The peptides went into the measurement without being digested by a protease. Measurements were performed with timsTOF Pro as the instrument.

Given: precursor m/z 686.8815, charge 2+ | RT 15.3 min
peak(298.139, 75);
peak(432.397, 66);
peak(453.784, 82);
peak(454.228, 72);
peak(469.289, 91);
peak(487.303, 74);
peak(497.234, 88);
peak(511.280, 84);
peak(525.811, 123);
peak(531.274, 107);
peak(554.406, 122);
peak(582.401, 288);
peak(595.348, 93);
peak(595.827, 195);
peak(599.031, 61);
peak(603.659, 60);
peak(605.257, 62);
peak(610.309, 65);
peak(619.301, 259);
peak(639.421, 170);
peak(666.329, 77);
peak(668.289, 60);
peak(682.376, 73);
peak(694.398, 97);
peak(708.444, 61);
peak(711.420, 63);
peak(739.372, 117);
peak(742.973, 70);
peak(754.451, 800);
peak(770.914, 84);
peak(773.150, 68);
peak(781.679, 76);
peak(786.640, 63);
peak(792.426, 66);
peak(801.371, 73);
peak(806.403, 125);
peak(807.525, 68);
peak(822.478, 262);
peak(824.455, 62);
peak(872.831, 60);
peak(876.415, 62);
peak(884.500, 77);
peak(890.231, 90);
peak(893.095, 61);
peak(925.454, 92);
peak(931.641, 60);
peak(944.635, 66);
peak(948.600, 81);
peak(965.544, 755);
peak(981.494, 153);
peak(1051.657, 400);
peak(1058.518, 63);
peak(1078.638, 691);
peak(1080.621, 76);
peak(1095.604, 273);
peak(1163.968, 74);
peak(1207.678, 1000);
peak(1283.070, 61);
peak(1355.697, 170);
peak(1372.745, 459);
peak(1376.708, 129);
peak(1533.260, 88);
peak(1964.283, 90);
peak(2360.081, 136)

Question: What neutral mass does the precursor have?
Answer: 1371.748 Da, the result of (m/z minus 1.00728) times 2.

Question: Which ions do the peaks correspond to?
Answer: 619.301 -> y(5); 582.401 -> b(5); 639.421 -> b(6) +G; 754.451 -> b(7) +D; 965.544 -> b(9) +PN; 1078.638 -> b(10) +L; 1207.678 -> b(11) +E; 595.348 -> b(11)-H2O 2+; 595.827 -> b(11)-NH3 2+; 554.406 -> a(5); 1372.745 -> parent; 454.228 -> int PNLE

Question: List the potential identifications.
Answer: ARKLIGDPNLEF (prob. 99%)

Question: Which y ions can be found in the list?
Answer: y5.